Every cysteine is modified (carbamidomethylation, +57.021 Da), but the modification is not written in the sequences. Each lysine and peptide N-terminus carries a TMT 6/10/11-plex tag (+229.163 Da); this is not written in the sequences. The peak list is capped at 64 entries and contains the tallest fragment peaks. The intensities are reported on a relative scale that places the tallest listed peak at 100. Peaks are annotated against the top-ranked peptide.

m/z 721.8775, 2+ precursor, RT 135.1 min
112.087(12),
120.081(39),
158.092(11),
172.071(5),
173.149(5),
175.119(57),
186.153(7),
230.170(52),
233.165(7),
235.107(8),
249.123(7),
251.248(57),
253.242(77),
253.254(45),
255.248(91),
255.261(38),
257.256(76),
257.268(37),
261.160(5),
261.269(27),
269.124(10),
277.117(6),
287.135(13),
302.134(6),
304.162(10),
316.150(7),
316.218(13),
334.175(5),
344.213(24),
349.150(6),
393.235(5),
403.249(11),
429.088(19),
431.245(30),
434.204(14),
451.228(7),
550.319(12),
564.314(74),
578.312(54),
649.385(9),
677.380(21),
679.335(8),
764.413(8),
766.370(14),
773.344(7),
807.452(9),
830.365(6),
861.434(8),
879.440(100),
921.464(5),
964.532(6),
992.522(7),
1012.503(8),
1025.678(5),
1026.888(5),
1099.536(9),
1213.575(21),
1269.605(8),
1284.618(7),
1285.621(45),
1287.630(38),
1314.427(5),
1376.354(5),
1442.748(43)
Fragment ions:
175.119: y1
304.162: y2
451.228: y3
564.314: y4
679.335: y5
766.370: y6
1012.503: y8
1099.536: y9
344.213: b1
431.245: b2
578.312: b3
677.380: b4
764.413: b5
879.440: b6
992.522: b7
158.092: y1-NH3
287.135: y2-NH3
434.204: y3-NH3
861.434: b6-H2O
316.218: a1
403.249: a2
550.319: a3
649.385: a4
964.532: a7
1442.748: parent
302.134: internal-VSD
316.150: internal-SDI
334.175: internal-SFV
112.087: imm(R-NH3)
120.081: imm(F)
230.170: whole tag
Proposed sequence: NSFVSDIFER [high, 99%]
Modifications: only the fixed ones; Theoretical neutral mass: 1441.7404 Da; Error: +0.0 ppm; Intensity explained: 49%; Organism: Cyprinodon variegatus; Observed mass: 1441.740 Da

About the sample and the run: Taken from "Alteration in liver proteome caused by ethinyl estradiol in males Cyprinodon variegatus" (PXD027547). The biological source of the sample is Cyprinodon variegatus. Recorded for this sample: run type: fraction series; material: liver; sex: male; TMT mix: 5 ethinyl estradiol 100 ng/L pools and 5 solvent control (DMSO) pools; time: 7 days exposure. The sample was digested using trypsin. The mass spectrometer used for acquisition was LTQ Orbitrap Elite.